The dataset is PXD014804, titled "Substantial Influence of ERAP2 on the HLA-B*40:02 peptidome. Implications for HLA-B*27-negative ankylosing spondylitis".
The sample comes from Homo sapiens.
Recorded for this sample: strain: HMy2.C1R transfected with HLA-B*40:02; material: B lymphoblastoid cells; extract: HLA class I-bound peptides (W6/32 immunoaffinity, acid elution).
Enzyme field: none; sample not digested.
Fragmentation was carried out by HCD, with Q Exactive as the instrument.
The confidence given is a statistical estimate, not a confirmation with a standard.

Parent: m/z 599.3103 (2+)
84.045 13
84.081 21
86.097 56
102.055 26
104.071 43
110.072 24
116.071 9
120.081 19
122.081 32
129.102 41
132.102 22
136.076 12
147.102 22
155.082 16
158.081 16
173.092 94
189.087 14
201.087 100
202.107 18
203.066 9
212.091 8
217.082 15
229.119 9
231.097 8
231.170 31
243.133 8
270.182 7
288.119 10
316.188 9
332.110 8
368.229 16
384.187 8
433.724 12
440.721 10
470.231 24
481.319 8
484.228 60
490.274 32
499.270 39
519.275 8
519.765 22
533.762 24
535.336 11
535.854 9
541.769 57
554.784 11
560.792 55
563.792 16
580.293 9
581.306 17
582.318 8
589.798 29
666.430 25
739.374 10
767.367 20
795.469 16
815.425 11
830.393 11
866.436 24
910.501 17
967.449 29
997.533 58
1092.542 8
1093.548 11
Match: AESDEGKLHVL (99%)
PTMs: none
Molecular formula: C51H84N14O19
Calculated monoisotopic mass: 1196.6037 Da
Error: +1.9 ppm
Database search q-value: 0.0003
Measured neutral mass: 1196.606 Da
Peak labels: y1 at 132.102, y2 at 231.170, y3 at 368.229, y4 at 481.319, y6 at 666.430, y7 at 795.469, y8 at 910.501, y9 at 997.533, y9++ at 499.270, y10++ at 563.792, b2 at 201.087, b3 at 288.119, b8 at 830.393, b9 at 967.449, b9++ at 484.228, b10++ at 533.762, y10-H2O++ at 554.784, a2 at 173.092, int. ES-CO at 189.087, int. SD at 203.066, int. ES at 217.082, int. ESD at 332.110, imm E-H2O at 84.045, imm K-NH3 at 84.081, imm L/I at 86.097, imm E at 102.055, imm H at 110.072